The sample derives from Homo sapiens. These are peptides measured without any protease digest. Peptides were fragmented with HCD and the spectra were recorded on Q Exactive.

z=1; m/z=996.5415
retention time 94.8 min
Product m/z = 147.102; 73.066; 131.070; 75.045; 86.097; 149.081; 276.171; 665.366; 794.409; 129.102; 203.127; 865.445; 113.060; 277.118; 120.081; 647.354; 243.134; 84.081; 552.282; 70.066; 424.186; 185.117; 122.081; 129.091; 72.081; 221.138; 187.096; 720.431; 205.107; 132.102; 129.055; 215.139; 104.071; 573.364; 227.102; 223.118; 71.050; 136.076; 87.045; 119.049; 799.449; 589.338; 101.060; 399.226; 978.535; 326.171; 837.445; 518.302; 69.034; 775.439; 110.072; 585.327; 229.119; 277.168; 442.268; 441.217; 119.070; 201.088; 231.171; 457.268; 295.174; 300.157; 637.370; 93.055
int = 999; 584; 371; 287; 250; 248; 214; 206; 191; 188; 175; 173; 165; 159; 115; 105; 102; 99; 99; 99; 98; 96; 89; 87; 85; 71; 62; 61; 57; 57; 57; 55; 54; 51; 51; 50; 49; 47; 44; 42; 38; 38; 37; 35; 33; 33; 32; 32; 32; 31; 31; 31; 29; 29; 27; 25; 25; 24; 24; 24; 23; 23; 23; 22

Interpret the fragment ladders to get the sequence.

Precursor m/z 996.5415 at 1+ works out to 995.534 Da neutral mass.

The y-ion series, read from the C-terminus, with a start of 19.018 (water plus a proton):
y1 132.102: +113.084 = L/I
y? 573.364: +441.262 = a gap, not read here
y? 720.431: +147.067 = F
From the final y ion to the full peptide (MH+): 276.11 = a gap, perhaps E + F

The b-ion series, read from the N-terminus, with a start of 1.007 (one proton):
b2 277.118: +276.111 = a gap, perhaps E + F
b3 424.186: +147.068 = F
b4 552.282: +128.096 = K
b5 665.366: +113.084 = L/I
b6 794.409: +129.043 = E
b7 865.445: +71.036 = A
MH+ minus water minus the last b ion: 113.09 = L/I

These steps get as far as {276.111}FKLEAL, leaving the gaps open. Leu and Ile weigh the same, so both are written L.

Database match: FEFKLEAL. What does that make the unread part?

FE weighs 276.111, for the gap of 276.111.
The peptide's calculated mass is 995.533 Da.

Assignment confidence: high
Ions assigned:
Imm-L/I	86.097
b5	665.366
b6	794.409
b7	865.445
b2	277.118
Imm-F	120.081
b5-H2O	647.354
Imm-K-NH3	84.081
b4	552.282
b3	424.186
y6	720.431
y1	132.102
y5	573.364
prec-H2O	978.535
a7	837.445
internal KLEA	442.268
a5	637.370